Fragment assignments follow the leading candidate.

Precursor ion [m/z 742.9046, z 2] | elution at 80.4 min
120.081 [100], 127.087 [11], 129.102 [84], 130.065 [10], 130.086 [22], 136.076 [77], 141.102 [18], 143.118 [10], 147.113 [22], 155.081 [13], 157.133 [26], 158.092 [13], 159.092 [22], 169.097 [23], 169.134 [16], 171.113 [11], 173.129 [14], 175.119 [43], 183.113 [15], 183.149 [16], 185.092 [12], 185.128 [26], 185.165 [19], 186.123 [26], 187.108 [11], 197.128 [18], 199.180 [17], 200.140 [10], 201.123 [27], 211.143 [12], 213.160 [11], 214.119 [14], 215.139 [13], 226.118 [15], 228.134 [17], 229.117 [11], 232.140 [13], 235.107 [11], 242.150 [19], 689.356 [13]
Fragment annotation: a2 at 157.133 | y1-NH3 at 158.092 | y1 at 175.119 | b2 at 185.128 | y2 at 232.140 | b3 at 242.150 | y7 at 689.356
Match: LAGVLDNLGISAEGR
ID confidence: 90%
Also possible: -
Theoretical neutral mass: 1483.7995 Da; Mass error: -3.2 ppm; Explained intensity: 17%; Cleavages seen: 5 of 14; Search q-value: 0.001; Protein match: Putative AMP-dependent synthetase and ligase (BN381_80291, R4Z6Z3); Protein positions: 51-65; Measured neutral mass: 1483.795 Da

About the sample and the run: The sample: organism: wastewater treatment plant microbial community; extract: total protein, tryptic peptides. Protease: trypsin. Which instrument and fragmentation? Q Exactive Plus and HCD.